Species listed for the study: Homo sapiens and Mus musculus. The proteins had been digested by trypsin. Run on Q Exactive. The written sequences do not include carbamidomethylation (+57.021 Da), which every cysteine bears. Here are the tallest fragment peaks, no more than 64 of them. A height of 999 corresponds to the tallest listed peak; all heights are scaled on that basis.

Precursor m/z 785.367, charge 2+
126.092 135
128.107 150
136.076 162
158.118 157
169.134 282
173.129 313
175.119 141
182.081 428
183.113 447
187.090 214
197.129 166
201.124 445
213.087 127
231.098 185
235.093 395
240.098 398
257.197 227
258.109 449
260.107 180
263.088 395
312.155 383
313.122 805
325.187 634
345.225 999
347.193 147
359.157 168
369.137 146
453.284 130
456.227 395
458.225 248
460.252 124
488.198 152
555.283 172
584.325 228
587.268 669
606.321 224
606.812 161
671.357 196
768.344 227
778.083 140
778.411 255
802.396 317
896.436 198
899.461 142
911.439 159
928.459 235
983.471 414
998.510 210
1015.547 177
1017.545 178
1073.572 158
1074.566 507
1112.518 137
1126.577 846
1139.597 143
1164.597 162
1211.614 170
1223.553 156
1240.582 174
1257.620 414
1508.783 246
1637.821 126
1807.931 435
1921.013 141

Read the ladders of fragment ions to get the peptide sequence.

The neutral mass calculated from the precursor m/z 785.367 and charge 2+ is 1568.719 Da.

y ions in order from the C-terminus, measured from water plus a proton (19.018):
y1 182.081: +163.063 = Y
y2 313.122: +131.041 = M
y ion 768.344: +455.222 = an unassigned stretch
y ion 896.436: +128.092 = K
y ion 983.471: +87.035 = S
y ion 1112.518: +129.047 = E
y ion 1240.582: +128.064 = Q
Intact peptide (MH+) less the final y ion: 329.14 = an unassigned stretch

In the b series, reading runs from the N-terminus and begins at a proton (1.007):
b2 201.124: +200.117 = a gap that could be L/I + S, or T + V
b4 458.225: +257.101 = a gap that could be A + W, or C(+57.02) + P, or E + Q
b5 587.268: +129.043 = E
b7 802.396: +215.128 = a gap that could be K + S
b9 998.510: +196.114 = a gap that could be P + V
b10 1126.577: +128.067 = Q
b11 1257.620: +131.043 = M
From the end of the b ladder to the whole peptide (MH+, less water): 294.10 = a gap that could be F + M(+15.99), or M + Y

Across the two ladders, b 201.124 to the complement of y 1240.582: 129.03 = E

The steps fix [200.117 Da]EQESK[196.114 Da]QMMY, where a mass stands for residues that they leave open.

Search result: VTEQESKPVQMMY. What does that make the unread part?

VT weighs 200.116, for the gap of 200.117.
PV weighs 196.121, for the gap of 196.114.
The peptide's calculated mass is 1568.721 Da.

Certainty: 0.99
Matched peaks:
imm. Y	136.076
internal PV-CO	169.134
a2	173.129
y1	182.081
b2-H2O	183.113
internal PV	197.129
b2	201.124
internal TE-H2O	213.087
internal TE	231.098
internal MM-CO	235.093
internal EQ-H2O	240.098
internal EQ	258.109
internal QM	260.107
internal MM	263.088
b3-H2O	312.155
y2	313.122
internal PVQ	325.187
internal TEQ	359.157
internal KPVQ	453.284
internal PVQM	456.227
b4	458.225
internal TEQE	488.198
b10-NH3^2	555.283
b5	587.268
y6	768.344
b7	802.396
y7	896.436
y8	983.471
b9	998.510
y9	1112.518
b10	1126.577
y10-NH3	1223.553
y10	1240.582
b11	1257.620